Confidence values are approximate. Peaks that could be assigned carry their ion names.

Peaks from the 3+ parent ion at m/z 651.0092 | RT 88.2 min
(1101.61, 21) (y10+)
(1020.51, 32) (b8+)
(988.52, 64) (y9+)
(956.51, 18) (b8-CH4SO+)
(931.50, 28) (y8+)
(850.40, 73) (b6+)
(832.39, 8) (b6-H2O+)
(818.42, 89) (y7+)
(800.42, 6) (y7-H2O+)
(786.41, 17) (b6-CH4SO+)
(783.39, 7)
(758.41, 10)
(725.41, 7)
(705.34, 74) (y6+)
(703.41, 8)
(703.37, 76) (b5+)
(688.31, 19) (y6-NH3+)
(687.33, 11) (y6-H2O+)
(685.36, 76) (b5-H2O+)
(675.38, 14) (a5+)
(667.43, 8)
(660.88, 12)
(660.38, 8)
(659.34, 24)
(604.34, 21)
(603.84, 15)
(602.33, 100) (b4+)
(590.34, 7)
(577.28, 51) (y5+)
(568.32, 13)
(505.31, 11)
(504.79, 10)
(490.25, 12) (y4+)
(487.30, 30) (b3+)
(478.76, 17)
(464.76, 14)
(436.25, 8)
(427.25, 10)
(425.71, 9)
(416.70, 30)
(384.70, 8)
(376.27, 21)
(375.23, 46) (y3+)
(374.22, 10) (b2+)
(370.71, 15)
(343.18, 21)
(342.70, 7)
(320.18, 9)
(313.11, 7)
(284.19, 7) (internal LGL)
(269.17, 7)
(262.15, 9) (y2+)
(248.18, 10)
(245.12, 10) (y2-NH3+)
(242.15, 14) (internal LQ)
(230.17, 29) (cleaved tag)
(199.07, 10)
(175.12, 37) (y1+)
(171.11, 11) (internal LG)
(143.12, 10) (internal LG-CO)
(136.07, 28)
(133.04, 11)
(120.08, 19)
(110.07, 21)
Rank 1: [TMT6plex]-GSLDTM[Oxidation]LGLLQSDLSR
Probability: 0.99
Next best: none found
Chemical formula: C79[13C]4H144N21[15N]O29S
Calculated mass: 1950.0295 Da
Precursor error: -12.1 ppm
Matched intensity: 69%
Bond coverage: 14 of 15
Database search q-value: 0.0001
Protein: Transforming growth factor beta-1-induced transcript 1 protein (Tgfb1i1, Q62219)
Species: Mus musculus
Residues the ladder does not order: G1-S2

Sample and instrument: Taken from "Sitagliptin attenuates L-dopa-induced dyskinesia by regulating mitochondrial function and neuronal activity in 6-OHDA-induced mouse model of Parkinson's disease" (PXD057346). Organism: Mus musculus. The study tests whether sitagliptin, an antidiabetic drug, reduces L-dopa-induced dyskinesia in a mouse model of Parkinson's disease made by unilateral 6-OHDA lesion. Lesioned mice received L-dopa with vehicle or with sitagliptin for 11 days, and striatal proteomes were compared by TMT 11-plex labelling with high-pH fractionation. Cleavage enzyme: trypsin. Acquisition details: instrument Orbitrap Exploris 240, fragmentation HCD.